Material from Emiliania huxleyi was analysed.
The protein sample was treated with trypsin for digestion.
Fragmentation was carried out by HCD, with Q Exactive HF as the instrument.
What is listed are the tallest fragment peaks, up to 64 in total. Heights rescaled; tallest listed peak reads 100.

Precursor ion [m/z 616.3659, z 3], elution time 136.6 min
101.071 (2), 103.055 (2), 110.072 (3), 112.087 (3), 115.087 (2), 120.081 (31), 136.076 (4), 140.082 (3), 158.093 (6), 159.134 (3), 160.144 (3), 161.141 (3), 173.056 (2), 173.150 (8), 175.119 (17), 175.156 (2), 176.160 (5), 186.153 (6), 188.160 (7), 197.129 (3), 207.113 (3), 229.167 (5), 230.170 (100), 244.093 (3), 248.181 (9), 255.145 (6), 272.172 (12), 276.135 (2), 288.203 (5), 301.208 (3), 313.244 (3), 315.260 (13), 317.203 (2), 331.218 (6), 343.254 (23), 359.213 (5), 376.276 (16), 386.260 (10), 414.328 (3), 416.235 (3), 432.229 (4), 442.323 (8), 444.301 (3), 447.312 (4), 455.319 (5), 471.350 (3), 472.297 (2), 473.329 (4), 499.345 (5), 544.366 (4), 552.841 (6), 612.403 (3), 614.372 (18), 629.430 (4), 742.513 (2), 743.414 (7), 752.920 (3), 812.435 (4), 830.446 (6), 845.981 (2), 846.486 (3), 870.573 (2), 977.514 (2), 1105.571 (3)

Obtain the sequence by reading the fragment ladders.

The precursor has m/z 616.3659 and charge 3+, which gives a neutral mass of 1846.076 Da.

y ladder from the C-terminus, baseline water + proton = 19.018:
y1 175.119: +156.101 = R
y2 272.172: +97.053 = P
y3 629.430: +357.258 = K(+229.16)
y4 742.513: +113.083 = L/I
y5 870.573: +128.060 = Q
Between the last y ion and the whole peptide (MH+): 976.51 = an unread stretch

b ladder, read from the N-terminal end, beginning with a proton (1.007):
b1 343.254: +342.247 = L/I with the terminal +229.16
b2 442.323: +99.069 = V
b3 499.345: +57.022 = G
b4 614.372: +115.027 = D
b5 743.414: +129.042 = E
b6 830.446: +87.032 = S
b7 977.514: +147.068 = F
b8 1105.571: +128.057 = Q

With a calculated mass of 1846.072 Da, (+229.16)-LVGDESFQIK(+229.16)PR is the matched peptide. The steps do not tell L from I, so the letters chosen there are not shown by the ladders.

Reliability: 0.99
Matched peaks: 175.119 is y1; 272.172 is y2; 629.430 is y3; 742.513 is y4; 870.573 is y5; 552.841 is y7²⁺; 752.920 is y11²⁺; 343.254 is b1; 442.323 is b2; 499.345 is b3; 614.372 is b4; 743.414 is b5; 830.446 is b6; 977.514 is b7; 1105.571 is b8; 158.093 is y1-NH3; 255.145 is y2-NH3; 612.403 is y3-NH3; 812.435 is b6-H2O; 315.260 is a1; 414.328 is a2; 471.350 is a3; 173.056 is int(GD); 276.135 is int(FQ); 455.319 is int(K(+229.16)P); 101.071 is imm Q; 112.087 is imm R-NH3; 120.081 is imm F; 230.170 is cleaved tag